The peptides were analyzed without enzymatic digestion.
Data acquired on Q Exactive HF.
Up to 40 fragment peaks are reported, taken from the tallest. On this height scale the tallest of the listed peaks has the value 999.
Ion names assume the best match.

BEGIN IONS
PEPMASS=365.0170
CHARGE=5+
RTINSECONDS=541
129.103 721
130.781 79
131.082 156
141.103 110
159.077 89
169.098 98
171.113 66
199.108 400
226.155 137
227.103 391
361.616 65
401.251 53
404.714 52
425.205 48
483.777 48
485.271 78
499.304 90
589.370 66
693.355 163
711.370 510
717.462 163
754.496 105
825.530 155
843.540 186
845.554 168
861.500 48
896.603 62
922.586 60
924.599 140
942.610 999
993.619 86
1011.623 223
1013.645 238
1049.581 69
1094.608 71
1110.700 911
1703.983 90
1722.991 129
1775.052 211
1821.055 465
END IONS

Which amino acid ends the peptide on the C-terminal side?
Valine (V).

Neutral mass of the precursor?
1820.049 Da, i.e. (m/z − 1.00728) × 5.

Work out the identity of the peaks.
589.370 (y6), 717.462 (y7 +K), 845.554 (y8 +K), 942.610 (y9 +P), 1013.645 (y10 +A), 1110.700 (y11 +P), 227.103 (b2 +PE), 425.205 (b4 +PT), 711.370 (b7 +KSA), 404.714 (b8++ +P), 1703.983 (b17), 171.113 (y2-H2O), 924.599 (y9-H2O), 693.355 (b7-H2O), 199.108 (a2), 361.616 (prec-NH3^5), 1821.055 (prec), 131.082 (int. SA-CO), 141.103 (int. AP-CO), 159.077 (int. SA), 169.098 (int. AP), 226.155 (int. PK), 401.251 (int. KKGS), 485.271 (int. PTKSA)

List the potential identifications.
PEPTKSAPAPKKGSKKAV (0.99)

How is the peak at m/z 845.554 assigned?
For m/z 845.554, the assignment is y8: the last 8 residues (KKGSKKAV), charge 1+.

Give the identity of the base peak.
m/z 942.610 is due to y9, that is, the last 9 residues (PKKGSKKAV), charge 1+.